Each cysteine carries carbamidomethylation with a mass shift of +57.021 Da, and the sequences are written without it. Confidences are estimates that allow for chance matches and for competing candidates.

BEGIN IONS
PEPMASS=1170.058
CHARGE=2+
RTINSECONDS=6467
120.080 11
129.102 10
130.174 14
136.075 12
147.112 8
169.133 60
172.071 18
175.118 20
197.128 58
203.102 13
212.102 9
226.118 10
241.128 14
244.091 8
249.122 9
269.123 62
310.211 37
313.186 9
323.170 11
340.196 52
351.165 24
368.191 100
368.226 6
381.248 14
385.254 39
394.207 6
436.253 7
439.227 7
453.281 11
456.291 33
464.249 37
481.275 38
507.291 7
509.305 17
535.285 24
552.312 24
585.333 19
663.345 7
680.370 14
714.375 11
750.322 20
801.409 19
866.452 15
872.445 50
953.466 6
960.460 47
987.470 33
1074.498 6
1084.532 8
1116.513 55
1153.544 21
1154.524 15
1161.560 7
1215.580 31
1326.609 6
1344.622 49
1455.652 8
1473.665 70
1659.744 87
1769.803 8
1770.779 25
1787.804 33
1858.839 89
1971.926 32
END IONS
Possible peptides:
1) GNPVIAQWEEVEDASEEAPLR	0.98
Modified residues: none; Share of listed intensity explained: 84%; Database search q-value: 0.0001; Protein: Isoform 2 of Sarcalumenin (Srl, Q7TQ48-1); Protein positions: 450-470; Species: Mus musculus; Precursor neutral mass: 2338.101 Da; Order not shown by the fragments: G1-N2, P19-L20
What each peak is: 368.191 -> b4 | 1858.839 -> y16 | 1659.744 -> y14 | 1473.665 -> y13 | 269.123 -> b3 | 169.133 -> internal PV-CO | 197.128 -> internal PV | 1116.513 -> y10 | 340.196 -> a4 | 872.445 -> y8 | 1344.622 -> y12 | 385.254 -> y3 | 481.275 -> b5 | 464.249 -> b5-NH3 | 310.211 -> internal PVI | 456.291 -> y4 | 987.470 -> y9 | 1787.804 -> y15 | 1971.926 -> y17 | 1215.580 -> y11 | 1770.779 -> y15-NH3 | 535.285 -> b6-NH3 | 351.165 -> b4-NH3 | 552.312 -> b6 | 175.118 -> y1 | 801.409 -> y7 | 585.333 -> y5 | 172.071 -> b2 | 509.305 -> internal PVIAQ | 866.452 -> b8 | 381.248 -> internal PVIA | 680.370 -> b7 | 241.128 -> a3 | 714.375 -> y6 | 453.281 -> a5 | 313.186 -> internal IAQ | 212.102 -> internal NP | 1084.532 -> y19++ | 1769.803 -> y15-H2O | 1455.652 -> y13-H2O | 663.345 -> b7-NH3 | 368.226 -> y3-NH3 | 1326.609 -> y12-H2O

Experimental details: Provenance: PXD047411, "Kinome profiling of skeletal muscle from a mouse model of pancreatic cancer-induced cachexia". The sample was sourced from Mus musculus. Experimental condition: strain: C57BL/6J; material: quadriceps muscle; extract: multiplexed kinase inhibitor bead enrichment. Cleavage enzyme: trypsin. MS2 spectra: HCD, acquired on Q Exactive HF.